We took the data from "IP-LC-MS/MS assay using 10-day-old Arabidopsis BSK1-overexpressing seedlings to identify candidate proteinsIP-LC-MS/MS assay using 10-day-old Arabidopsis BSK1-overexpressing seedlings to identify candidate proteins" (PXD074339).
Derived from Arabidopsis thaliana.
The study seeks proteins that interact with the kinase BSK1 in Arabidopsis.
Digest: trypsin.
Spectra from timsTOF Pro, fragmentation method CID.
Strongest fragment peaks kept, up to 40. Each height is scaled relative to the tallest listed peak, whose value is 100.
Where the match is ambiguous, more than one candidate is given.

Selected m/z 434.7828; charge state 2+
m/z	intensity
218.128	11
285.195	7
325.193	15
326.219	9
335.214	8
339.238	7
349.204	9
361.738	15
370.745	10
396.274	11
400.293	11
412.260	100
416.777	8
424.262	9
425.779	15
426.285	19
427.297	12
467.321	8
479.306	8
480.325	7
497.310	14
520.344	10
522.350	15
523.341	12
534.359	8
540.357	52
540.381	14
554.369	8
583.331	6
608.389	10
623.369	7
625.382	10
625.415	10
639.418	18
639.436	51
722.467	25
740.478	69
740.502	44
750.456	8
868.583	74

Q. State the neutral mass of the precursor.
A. 867.551 Da [(m/z − 1.00728) × 2].

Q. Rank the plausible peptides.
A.
- KTVKPAPK (99%)

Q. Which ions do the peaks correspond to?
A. y4 at 412.260; y5 at 540.357; y6 at 639.418; y7 at 740.478; y7^2+ at 370.745; b5 at 554.369; b6 at 625.415; b7 at 722.467; b7^2+ at 361.738; y5-NH3 at 523.341; b6-NH3 at 608.389; p-H2O^2+ at 425.779; p-NH3^2+ at 426.285

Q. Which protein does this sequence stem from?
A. Large ribosomal subunit protein uL18z (RPL5A, Q8LBI1), residues 254 to 261 (shared; other genes: 4).

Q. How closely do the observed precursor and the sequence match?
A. Referenced to the computed m/z of 434.7844, the error is -3.6 ppm.